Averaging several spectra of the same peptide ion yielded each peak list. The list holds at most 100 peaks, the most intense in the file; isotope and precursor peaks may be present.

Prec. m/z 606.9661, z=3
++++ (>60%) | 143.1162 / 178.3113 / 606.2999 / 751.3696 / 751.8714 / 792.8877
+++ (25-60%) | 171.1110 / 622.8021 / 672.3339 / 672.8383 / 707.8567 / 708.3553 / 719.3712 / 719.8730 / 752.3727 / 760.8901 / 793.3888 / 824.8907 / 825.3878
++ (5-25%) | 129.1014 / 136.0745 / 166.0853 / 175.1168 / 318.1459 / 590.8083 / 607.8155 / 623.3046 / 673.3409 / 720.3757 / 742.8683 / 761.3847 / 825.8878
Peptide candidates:
- AVM[+15.9949]SAVNM[+15.9949]LPESERPR - 90%
Modifications: oxidation on M3 and oxidation on M8
Share of listed intensity explained: 77%
Backbone bonds with an ion: 6 of 15
Species: Escherichia coli
Assigned peaks: y1 +R 175.1168, y10(2+) 622.8021, y11(2+) +V 672.3339, y12(2+) +A 707.8567, y13(2+) +S 751.3696, y14(2+) +M[+15.9949] 824.8907, b2 +AV 171.1110, b3 +M[+15.9949] 318.1459, y10-CH4SO(2+) 590.8083, y13-CH4SO(2+) 719.3712, y13-NH3(2+) 742.8683, y14-CH4SO(2+) 792.8877, a2 143.1162, y10(2+) isotope 623.3046, y11(2+) isotope 672.8383, y11(2+) 2nd isotope 673.3409, y12(2+) isotope 708.3553, y13-CH4SO(2+) isotope 719.8730, y13-CH4SO(2+) 2nd isotope 720.3757, y13(2+) isotope 751.8714, y13(2+) 2nd isotope 752.3727, y14-CH4SO(2+) isotope 793.3888, y14(2+) isotope 825.3878, y14(2+) 2nd isotope 825.8878

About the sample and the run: Species of origin: Escherichia coli. Fragmentation technique: HCD.